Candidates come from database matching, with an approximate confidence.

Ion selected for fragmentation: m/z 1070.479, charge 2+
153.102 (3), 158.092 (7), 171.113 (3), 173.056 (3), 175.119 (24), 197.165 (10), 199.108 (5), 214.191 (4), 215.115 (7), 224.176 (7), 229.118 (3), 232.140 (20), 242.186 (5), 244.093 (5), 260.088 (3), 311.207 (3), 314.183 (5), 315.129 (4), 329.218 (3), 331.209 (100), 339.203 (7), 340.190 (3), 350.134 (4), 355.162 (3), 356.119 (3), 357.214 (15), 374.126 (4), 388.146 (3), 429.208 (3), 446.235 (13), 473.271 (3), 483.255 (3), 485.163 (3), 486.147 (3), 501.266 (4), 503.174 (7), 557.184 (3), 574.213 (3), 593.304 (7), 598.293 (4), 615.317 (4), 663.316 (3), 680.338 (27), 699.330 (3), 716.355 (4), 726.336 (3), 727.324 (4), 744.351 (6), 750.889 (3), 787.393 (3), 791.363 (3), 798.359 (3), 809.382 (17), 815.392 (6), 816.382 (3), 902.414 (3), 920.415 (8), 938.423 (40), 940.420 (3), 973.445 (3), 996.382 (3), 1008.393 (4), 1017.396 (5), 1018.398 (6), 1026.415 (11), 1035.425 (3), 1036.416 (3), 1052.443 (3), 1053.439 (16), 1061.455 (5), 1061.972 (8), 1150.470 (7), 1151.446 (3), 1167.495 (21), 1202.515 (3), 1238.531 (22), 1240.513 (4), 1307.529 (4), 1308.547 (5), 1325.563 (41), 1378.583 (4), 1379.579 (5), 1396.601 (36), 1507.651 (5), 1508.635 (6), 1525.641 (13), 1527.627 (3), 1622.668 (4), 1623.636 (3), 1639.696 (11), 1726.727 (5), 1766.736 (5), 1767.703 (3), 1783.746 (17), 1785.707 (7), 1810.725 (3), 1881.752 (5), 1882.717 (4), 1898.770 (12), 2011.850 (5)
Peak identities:
y1: 175.119
y2: 232.140
y3: 331.209
y4: 446.235
y5: 593.304
y6: 680.338
y7: 809.382
y8: 938.423
y9: 1053.439
y10: 1167.495
y11: 1238.531
y12: 1325.563
y13: 1396.601
y14: 1525.641
y15: 1639.696
y16: 1726.727
y17: 1783.746
y18: 1898.770
y19: 2011.850
b2: 242.186
b3: 357.214
b5: 501.266
b6: 615.317
b7: 744.351
b8: 815.392
b9: 902.414
y1-NH3: 158.092
y2-NH3: 215.115
y3-NH3: 314.183
y4-NH3: 429.208
y6-NH3: 663.316
y7-H2O: 791.363
y8-H2O: 920.415
y9-NH3: 1036.416
y10-NH3: 1150.470
y12-NH3: 1308.547
y13-H2O: 1378.583
y13-NH3: 1379.579
y15-NH3: 1622.668
y18-NH3: 1881.752
b2-H2O: 224.176
b3-H2O: 339.203
b3-NH3: 340.190
b5-H2O: 483.255
b7-H2O: 726.336
b7-NH3: 727.324
b8-NH3: 798.359
a2: 214.191
a3: 329.218
a5: 473.271
a7: 716.355
a8: 787.393
precursor-NH3(2+): 1061.972
int. DG: 173.056
int. LD: 229.118
int. NE: 244.093
int. DGS: 260.088
int. NEA: 315.129
int. SFD: 350.134
int. GSNE: 388.146
Top candidate: KLDGSNEASANDEESFDVGR, 0.99
Mods: none
Formula: C86H134N26O38
Bond coverage: 19 of 19
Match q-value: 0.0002
Protein match: DNA-directed RNA polymerase I subunit RPA190 (RPA190, P10964)
Position in protein: 283-302
Protein's organism: Saccharomyces cerevisiae
Precursor neutral mass: 2138.943 Da
Residues the ladder does not order: none

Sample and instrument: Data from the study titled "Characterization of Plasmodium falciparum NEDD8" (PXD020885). The sample analysed here came from Saccharomyces cerevisiae. Conditions of this sample: strain: BY4741; material: anti-HA immunoprecipitate of cell lysate; genotype: rub1 deletion expressing HA-tagged P. falciparum NEDD8; treatment: anti-HA immunoprecipitation; medium: YPD; extract: in-gel tryptic digest. Cleaved with trypsin. Data were collected with HCD fragmentation on Q Exactive HF.